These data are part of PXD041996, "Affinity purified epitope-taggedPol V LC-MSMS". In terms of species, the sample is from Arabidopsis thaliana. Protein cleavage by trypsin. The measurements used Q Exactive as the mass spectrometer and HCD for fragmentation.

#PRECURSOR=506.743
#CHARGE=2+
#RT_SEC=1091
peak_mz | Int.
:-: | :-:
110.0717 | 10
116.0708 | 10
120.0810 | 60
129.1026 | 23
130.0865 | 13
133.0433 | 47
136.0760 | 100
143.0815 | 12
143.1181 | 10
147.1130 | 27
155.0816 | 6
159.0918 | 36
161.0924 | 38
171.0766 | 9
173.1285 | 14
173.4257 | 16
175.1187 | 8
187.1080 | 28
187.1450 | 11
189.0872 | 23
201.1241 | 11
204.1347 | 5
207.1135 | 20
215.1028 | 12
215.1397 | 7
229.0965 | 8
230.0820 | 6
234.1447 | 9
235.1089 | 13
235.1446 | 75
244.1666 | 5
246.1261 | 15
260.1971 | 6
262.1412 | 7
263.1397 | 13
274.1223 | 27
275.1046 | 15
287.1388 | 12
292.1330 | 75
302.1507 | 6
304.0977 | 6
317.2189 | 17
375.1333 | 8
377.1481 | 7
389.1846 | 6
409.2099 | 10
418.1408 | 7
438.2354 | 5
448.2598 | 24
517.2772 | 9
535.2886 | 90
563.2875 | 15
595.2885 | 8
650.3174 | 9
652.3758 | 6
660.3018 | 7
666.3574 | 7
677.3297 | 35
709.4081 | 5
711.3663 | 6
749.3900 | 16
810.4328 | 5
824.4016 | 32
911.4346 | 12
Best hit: TSFNDMGIK
Confidence in the match: firm, 99%
Modified residues: none | Elemental formula: C43H69N11O15S | Calculated mass: 1011.4695 Da | Intensity explained: 30% | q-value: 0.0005 | Measured neutral mass: 1011.471 Da | Peptide ends: one end was not made by the enzyme
Peak assignments:
120.0810: immonium F
129.1026: y1-H2O
130.0865: y1-NH3
147.1130: y1
161.0924: a2
171.0766: b2-H2O
189.0872: b2
260.1971: y2
304.0977: internal DMG
317.2189: y3
377.1481: internal FND
418.1408: internal NDMG
448.2598: y4
563.2875: y5
660.3018: y6-NH3
677.3297: y6
824.4016: y7
911.4346: y8